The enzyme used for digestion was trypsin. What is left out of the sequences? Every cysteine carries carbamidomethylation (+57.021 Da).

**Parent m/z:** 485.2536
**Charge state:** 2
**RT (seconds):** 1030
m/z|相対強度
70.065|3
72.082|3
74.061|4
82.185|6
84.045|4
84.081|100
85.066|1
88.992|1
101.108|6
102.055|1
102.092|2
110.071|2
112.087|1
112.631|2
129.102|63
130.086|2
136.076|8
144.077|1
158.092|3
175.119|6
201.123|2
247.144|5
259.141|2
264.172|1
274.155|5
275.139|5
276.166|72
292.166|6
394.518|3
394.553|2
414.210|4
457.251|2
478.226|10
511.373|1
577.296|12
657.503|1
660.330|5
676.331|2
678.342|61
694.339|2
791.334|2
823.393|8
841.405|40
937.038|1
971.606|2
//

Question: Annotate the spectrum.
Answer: [(175.119, "y1 +R"), (276.166, "y2 +T"), (478.226, "y4 +SD"), (577.296, "y5 +V"), (678.342, "y6 +T"), (841.405, "y7 +Y"), (292.166, "b2 +KY"), (694.339, "b6"), (158.092, "y1-NH3"), (259.141, "y2-NH3"), (660.330, "y6-H2O"), (823.393, "y7-H2O"), (274.155, "b2-H2O"), (275.139, "b2-NH3"), (676.331, "b6-H2O"), (101.108, "a1"), (264.172, "a2"), (201.123, "internal-TV"), (72.082, "imm V"), (74.061, "imm T"), (84.081, "imm K-NH3"), (112.087, "imm R-NH3"), (136.076, "imm Y")]

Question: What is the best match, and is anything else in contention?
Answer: KYTVSDTR - firm, 99%

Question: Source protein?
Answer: Large ribosomal subunit protein eL6 (G4VTG3), residues 186 to 193.

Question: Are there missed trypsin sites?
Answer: 1, after K1.

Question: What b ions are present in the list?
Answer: b2 and b6.

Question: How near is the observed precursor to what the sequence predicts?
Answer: Referenced to the computed m/z of 485.2536, the error is -0.1 ppm.